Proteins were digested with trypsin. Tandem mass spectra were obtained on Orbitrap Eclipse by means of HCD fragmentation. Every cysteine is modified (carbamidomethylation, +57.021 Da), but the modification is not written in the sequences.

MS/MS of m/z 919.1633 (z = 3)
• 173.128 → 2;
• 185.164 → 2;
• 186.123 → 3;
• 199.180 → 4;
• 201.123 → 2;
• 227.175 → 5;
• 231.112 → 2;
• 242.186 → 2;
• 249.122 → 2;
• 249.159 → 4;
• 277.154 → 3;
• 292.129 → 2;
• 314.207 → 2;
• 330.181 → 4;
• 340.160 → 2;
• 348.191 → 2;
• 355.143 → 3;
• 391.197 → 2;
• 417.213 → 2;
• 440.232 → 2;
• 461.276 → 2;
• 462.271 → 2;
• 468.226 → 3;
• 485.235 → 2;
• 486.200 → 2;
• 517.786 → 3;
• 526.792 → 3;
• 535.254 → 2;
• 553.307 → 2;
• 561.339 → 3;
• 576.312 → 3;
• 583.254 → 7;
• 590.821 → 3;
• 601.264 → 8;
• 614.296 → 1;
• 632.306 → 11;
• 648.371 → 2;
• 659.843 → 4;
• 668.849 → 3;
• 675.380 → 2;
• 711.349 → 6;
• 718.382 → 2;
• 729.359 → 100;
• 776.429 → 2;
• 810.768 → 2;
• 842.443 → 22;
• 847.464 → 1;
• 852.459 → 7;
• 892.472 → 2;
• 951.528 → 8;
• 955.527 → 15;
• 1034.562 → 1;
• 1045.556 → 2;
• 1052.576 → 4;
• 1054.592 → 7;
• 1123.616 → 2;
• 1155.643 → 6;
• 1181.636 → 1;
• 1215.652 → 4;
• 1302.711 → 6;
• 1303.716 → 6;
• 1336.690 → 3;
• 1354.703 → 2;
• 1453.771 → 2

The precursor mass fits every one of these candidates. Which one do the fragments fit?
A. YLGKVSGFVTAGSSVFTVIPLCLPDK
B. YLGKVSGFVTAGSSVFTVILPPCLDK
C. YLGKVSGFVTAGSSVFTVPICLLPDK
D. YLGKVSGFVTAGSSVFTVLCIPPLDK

Final answer: B, YLGKVSGFVTAGSSVFTVILPPCLDK. Number of matched b and y ions: 18 for A, 20 for B, 16 for C and 17 for D.

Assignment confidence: confident, 99%
Annotated peaks: 173.128 VT-CO internal, 186.123 GK internal, 199.180 IL-CO internal, 201.123 VT internal, 227.175 IL internal, 231.112 FT-H2O internal, 249.122 FT internal, 249.159 a2, 277.154 b2, 292.129 SGF internal, 314.207 TVI internal, 330.181 FVT-H2O internal, 348.191 FVT internal, 355.143 PPC internal, 391.197 VSGF internal, 461.276 FTVI internal, 462.271 b4, 468.226 LPPC internal, 486.200 PCLD internal, 517.786 b10-H2O++, 526.792 b10++, 535.254 y4, 553.307 b11-H2O++, 561.339 b5, 583.254 PPCLD internal, 590.821 b12++, 614.296 y5-H2O, 632.306 y5, 648.371 b6, 668.849 b14-H2O++, 711.349 y6-H2O, 718.382 b15-H2O++, 729.359 y6, 842.443 y7, 852.459 b8, 892.472 b18-NH3++, 951.528 b9, 955.527 y8, 1034.562 b10-H2O, 1045.556 y20-H2O++, 1052.576 b10, 1054.592 y9, 1123.616 b11, 1155.643 y10, 1302.711 y11, 1303.716 y11 M+1, 1336.690 b14-H2O, 1354.703 b14, 1453.771 b15